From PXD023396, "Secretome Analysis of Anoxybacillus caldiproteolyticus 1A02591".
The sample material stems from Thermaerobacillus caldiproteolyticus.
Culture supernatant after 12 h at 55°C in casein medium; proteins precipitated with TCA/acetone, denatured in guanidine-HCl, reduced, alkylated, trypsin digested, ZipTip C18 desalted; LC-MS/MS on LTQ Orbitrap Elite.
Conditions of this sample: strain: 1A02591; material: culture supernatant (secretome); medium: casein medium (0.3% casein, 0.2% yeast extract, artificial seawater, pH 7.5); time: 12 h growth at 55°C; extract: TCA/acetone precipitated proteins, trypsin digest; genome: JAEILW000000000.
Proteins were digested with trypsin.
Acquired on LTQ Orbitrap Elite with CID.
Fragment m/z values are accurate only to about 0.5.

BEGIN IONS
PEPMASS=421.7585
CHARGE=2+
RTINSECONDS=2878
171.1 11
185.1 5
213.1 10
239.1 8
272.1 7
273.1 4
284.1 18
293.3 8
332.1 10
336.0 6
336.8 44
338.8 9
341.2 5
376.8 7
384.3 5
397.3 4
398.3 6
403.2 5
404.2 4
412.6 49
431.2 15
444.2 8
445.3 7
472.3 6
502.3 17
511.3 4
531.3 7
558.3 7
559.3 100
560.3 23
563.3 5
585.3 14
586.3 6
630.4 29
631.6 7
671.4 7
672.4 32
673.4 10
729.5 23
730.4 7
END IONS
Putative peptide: LGIGAVGGAK (0.99)
Theoretical neutral mass: 841.5022 Da
Mass error: +0.3 ppm
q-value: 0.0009
Protein match: Alkylation response protein AidB-like acyl-CoA dehydrogenase (HNR31_002460, A0A7V9Z819)
Residues: 269-278
Organism: Thermaerobacillus caldiproteolyticus
Precursor neutral mass: 841.502 Da
Residues the ladder does not order: G7-K10
Assignments:
559.3	y7
412.6	p-H2O^2
336.8	y8^2
672.4	y8
729.5	y9
560.3	y7 iso1
284.1	b3
502.3	y6
431.2	y5
171.1	b2
673.4	y8 iso1
332.1	y4
730.4	y9 iso1
341.2	b4
384.3	a5
511.3	b6